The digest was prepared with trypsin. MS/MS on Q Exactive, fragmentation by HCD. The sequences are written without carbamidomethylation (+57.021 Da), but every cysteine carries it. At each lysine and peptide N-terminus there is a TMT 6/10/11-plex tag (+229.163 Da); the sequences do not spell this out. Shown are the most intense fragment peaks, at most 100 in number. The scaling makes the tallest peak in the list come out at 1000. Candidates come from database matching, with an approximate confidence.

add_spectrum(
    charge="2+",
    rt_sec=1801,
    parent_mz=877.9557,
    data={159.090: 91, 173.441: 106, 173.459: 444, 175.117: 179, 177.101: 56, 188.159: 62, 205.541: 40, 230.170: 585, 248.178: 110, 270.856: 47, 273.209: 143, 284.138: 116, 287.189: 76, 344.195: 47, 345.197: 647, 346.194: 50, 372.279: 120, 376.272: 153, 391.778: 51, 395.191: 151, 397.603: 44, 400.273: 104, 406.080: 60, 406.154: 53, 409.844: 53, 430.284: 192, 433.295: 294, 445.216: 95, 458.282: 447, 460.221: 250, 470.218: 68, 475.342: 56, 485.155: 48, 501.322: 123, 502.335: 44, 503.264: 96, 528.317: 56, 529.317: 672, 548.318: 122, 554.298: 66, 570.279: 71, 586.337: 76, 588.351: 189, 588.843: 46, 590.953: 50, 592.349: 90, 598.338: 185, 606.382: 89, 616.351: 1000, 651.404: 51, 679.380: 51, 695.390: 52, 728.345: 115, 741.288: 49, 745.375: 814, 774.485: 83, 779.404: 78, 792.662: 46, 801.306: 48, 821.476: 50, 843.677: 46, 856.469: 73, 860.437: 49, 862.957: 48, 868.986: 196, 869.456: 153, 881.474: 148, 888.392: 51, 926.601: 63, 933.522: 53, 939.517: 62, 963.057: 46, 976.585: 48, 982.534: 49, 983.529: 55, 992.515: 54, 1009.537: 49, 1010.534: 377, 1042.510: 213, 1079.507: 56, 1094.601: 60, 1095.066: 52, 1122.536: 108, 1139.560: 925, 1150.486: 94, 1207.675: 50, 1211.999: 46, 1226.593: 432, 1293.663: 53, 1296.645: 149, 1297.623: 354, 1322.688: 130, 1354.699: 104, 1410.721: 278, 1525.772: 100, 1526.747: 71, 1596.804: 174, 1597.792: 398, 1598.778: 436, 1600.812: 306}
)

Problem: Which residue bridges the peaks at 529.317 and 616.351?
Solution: Peak-to-peak difference 87.034; matches serine (S), residue mass 87.032.

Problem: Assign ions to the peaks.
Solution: y1 +R at 175.117 | y5 at 745.375 | y8 +PAE at 1042.510 | y9 +P at 1139.560 | y9²⁺ at 570.279 | y10 +S at 1226.593 | y11 +A at 1297.623 | y12 +L at 1410.721 | b1 +D at 345.197 | b2 +L at 458.282 | b3 +A at 529.317 | b4 +S at 616.351 | b8 at 1010.534 | b10 +PW at 1293.663 | y3-NH3 at 445.216 | y5-NH3 at 728.345 | y9-NH3 at 1122.536 | b4-H2O at 598.338 | b5-H2O at 695.390 | b8-H2O at 992.515 | a2 at 430.284 | a3 at 501.322 | a4 at 588.351 | a8 at 982.534 | int PW at 284.138 | int PPAE at 395.191 | int PWW at 470.218 | immonium W at 159.090 | whole tag at 230.170 | a8 isotope at 983.529

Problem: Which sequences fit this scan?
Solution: DLASPPAEPWWTR
Confidence: 0.99
Probable second peptide in the scan: GSELYTTLIDGK [z=2] - y1 at 376.272 | y2 at 433.295 | b3 at 503.264 | y5 at 774.485 | y7 at 976.585 | b9 at 1207.675